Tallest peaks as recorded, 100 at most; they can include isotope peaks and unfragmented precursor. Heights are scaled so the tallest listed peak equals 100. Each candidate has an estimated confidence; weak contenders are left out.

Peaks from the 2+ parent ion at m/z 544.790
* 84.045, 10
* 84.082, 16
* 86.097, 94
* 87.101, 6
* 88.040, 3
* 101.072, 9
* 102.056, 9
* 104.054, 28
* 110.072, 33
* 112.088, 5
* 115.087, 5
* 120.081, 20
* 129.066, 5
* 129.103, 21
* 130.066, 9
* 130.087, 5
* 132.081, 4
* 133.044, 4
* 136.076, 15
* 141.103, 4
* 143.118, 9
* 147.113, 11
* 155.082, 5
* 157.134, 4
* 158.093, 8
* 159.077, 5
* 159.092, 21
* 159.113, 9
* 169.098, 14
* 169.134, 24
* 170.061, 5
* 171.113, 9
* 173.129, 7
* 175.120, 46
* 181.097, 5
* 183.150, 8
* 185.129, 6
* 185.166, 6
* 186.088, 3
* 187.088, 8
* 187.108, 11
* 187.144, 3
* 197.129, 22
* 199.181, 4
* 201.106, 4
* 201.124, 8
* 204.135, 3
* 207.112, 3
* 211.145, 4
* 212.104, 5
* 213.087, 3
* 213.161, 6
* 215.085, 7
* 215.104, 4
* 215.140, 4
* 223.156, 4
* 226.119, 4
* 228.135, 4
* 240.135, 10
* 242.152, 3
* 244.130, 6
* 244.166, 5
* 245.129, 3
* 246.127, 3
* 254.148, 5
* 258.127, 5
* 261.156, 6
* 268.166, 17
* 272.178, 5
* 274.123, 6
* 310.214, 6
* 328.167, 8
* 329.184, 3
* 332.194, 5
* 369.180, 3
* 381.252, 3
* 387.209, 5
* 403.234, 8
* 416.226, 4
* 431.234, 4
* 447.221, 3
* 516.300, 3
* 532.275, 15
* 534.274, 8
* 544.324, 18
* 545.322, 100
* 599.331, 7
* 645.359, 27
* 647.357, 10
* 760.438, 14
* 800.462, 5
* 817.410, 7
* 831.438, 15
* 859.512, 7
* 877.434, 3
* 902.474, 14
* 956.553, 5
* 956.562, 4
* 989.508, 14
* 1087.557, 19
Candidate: VSAWIEIDR [0.99]
PTMs: none | Share of listed intensity explained: 33% | Bond coverage: 7 of 8 | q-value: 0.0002 | Precursor neutral mass: 1087.565 Da | Order not shown by the fragments: I7-D8
Matched peaks: 175.120 y1, 403.234 y3, 532.275 y4, 645.359 y5, 831.438 y6, 416.226 y6^2, 902.474 y7, 989.508 y8, 187.108 b2, 158.093 y1-NH3, 258.127 y4-NH3^2, 169.098 b2-H2O, 240.135 b3-H2O, 159.113 a2, 84.045 immonium E-H2O, 86.097 immonium L/I, 88.040 immonium D, 102.056 immonium E, 112.088 immonium R-NH3, 159.092 immonium W, 87.101 immonium L/I iso1

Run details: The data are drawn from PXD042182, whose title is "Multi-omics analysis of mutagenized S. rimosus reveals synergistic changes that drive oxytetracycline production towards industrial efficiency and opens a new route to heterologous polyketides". Taxonomy: Streptomyces rimosus subsp. rimosus. The sample: material: cells. Protease used: trypsin. Acquisition instrument: Q Exactive HF. Processing: isotope clusters collapsed and converted to charge 1; other peaks left as measured.